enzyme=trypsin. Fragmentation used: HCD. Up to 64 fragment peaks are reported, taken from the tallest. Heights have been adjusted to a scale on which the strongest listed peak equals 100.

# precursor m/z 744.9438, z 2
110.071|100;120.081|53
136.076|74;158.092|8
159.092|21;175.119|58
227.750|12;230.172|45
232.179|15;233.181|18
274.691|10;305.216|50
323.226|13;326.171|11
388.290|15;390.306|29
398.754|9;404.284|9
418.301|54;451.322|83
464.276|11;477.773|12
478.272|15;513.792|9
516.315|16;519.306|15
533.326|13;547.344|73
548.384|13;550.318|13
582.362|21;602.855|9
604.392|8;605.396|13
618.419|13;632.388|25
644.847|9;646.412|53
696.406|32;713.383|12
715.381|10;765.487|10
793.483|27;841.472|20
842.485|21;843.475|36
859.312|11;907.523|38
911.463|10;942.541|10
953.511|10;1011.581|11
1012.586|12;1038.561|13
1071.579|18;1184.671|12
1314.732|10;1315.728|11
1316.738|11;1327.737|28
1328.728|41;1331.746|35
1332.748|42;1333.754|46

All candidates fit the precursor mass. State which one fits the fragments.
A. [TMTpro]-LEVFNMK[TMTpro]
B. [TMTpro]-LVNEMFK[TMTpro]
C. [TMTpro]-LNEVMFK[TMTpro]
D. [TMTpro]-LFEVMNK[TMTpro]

A, that is, [TMTpro]-LEVFNMK[TMTpro]. How many b and y ions match? 12 for A, 4 for B, 4 for C and 6 for D.

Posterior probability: 99%
Labelled peaks: y1 = 451.322, y2 = 582.362, y3 = 696.406, y4 = 843.475, y5 = 942.541, y6 = 1071.579, b1 = 418.301, b2 = 547.344, b3 = 646.412, b4 = 793.483, b5 = 907.523, b6 = 1038.561, a1 = 390.306, a3 = 618.419, a4 = 765.487, F immonium = 120.081, intact tag = 305.216